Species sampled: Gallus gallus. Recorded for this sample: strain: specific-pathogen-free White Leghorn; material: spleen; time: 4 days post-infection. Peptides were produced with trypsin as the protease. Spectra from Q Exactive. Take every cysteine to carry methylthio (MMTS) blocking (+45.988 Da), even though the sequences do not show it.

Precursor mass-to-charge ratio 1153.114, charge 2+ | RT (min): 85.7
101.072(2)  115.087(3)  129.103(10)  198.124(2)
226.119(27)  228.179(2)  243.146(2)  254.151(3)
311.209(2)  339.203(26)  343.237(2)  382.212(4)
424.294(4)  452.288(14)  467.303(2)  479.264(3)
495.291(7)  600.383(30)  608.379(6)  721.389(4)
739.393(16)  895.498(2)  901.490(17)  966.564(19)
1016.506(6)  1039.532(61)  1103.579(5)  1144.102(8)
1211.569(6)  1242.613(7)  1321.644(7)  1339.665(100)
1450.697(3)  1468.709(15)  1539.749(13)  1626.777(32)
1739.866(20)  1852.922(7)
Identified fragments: 101.072: imm(Q); 129.103: y(1)-H2O; 198.124: internal PQ-CO; 226.119: internal PQ; 339.203: internal PQL; 343.237: y(3); 452.288: internal PQLL; 600.383: y(5); 901.490: y(7); 966.564: b(9); 1039.532: y(18)++; 1103.579: y(19)++; 1144.102: precursor-H2O++; 1242.613: y(10); 1321.644: y(11)-H2O; 1339.665: y(11); 1450.697: y(12)-H2O; 1468.709: y(12); 1539.749: y(13); 1626.777: y(14); 1739.866: y(15)
Putative peptide: VKPQLLSAEPPEDWDTRPVK
P(correct): 99%
Explained intensity: 84%; Backbone bonds with an ion: 11 of 19; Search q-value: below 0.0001; Measured neutral mass: 2304.213 Da; Order not shown by the fragments: P3-L5, P11-D13, W14-D15, T16-R17, P18-K20